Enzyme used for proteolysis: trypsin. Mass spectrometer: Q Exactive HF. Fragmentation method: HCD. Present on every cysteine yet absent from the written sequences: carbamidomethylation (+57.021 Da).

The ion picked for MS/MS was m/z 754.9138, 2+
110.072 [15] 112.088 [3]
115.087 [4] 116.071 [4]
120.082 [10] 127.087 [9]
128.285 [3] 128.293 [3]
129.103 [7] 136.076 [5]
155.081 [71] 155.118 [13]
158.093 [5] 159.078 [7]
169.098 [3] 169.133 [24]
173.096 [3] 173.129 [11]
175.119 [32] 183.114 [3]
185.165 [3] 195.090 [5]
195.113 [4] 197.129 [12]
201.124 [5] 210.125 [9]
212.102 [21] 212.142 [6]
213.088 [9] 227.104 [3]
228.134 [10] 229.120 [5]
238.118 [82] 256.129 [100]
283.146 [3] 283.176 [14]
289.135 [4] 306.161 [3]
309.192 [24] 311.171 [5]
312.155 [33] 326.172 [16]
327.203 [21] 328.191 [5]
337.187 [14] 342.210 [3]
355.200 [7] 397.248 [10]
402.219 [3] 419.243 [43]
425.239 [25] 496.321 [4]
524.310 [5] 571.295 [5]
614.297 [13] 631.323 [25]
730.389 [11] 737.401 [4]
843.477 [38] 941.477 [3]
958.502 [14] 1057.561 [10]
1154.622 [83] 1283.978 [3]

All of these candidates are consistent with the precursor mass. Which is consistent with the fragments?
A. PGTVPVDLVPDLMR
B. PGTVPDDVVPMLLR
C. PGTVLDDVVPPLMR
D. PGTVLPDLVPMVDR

Choice A, PGTVPVDLVPDLMR.

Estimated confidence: 99%
Assignments: 175.119 (y1); 306.161 (y2); 419.243 (y3); 631.323 (y5); 730.389 (y6); 843.477 (y7); 958.502 (y8); 1057.561 (y9); 1154.622 (y10); 155.081 (b2); 256.129 (b3); 355.200 (b4); 158.093 (y1-NH3); 289.135 (y2-NH3); 402.219 (y3-NH3); 614.297 (y5-NH3); 941.477 (y8-NH3); 238.118 (b3-H2O); 337.187 (b4-H2O); 127.087 (a2); 228.134 (a3); 327.203 (a4); 159.078 (int. GT); 169.133 (int. VP-CO); 173.129 (int. TV-CO); 183.114 (int. TV-H2O); 197.129 (int. VP); 201.124 (int. TV); 213.088 (int. PD); 229.120 (int. DL); 312.155 (int. PVD); 326.172 (int. PDL); 425.239 (int. PVDL); 524.310 (int. PVDLV); 112.088 (imm(R-NH3))